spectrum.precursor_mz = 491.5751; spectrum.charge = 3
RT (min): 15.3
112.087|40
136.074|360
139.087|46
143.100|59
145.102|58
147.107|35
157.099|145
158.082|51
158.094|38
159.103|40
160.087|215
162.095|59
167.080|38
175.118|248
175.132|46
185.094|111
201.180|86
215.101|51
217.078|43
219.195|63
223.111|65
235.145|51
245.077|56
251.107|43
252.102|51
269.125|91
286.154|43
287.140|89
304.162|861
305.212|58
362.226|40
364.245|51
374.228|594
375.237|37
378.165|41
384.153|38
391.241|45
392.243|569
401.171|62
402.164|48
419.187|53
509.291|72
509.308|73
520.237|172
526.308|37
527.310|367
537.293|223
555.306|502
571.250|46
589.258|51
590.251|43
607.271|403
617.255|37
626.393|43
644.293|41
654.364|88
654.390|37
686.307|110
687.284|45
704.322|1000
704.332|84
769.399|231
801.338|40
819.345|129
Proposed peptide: [+304.2054]-SYVDPSTDER (99%)
Mods: an iTRAQ 8-plex tag on the N-terminus | Molecular formula: C55[13C]7H97N16[15N]O24 | Cleavages seen: 9 of 9 | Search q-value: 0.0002 | Taxon: Mus musculus | Precursor neutral mass: 1471.703 Da | Stretches of unproven order: none
What each peak is: 112.087 imm(R-NH3), 136.074 imm(Y), 158.094 y1-NH3, 175.118 y1, 215.101 internal-VD, 245.077 internal-DE, 286.154 y2-H2O, 304.162 y2, 305.212 cleaved tag, 364.245 a1, 378.165 internal-YVD, 392.243 b1, 401.171 y3-H2O, 402.164 y3-NH3, 419.187 y3, 520.237 y4, 527.310 a2, 537.293 b2-H2O, 555.306 b2, 589.258 y5-H2O, 607.271 y5, 686.307 y6-H2O, 687.284 y6-NH3, 704.322 y6, 769.399 b4, 801.338 y7-H2O, 819.345 y7

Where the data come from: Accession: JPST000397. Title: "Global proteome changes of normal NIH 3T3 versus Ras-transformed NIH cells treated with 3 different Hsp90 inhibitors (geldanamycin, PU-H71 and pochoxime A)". The sample comes from Mus musculus. Sample details: material: cultured fibroblast cells; time: 24 h treatment; medium: DMEM with 10% fetal bovine serum; mixed in run: normal NIH-3T3 and Ras-transformed NIH-3T3 cells treated with vehicle (DMSO), geldanamycin, PU-H71 or pochoxime A. Proteolysis was carried out with trypsin. The mass spectrometer used for acquisition was TripleTOF 5600.